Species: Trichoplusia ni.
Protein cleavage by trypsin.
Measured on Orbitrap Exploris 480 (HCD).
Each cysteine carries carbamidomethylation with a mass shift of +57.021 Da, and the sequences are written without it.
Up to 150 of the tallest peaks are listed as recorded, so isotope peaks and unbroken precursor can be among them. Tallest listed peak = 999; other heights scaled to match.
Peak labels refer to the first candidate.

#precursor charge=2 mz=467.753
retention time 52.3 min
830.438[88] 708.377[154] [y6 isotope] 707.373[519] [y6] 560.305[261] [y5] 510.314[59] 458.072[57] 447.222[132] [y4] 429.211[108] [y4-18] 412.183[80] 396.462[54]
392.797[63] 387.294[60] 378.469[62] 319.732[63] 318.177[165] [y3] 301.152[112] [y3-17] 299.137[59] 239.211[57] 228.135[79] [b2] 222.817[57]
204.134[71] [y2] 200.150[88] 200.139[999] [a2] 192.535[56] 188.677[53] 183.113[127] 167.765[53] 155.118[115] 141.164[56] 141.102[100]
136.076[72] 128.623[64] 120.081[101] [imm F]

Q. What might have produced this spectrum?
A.
1. NIFLENGK - 0.99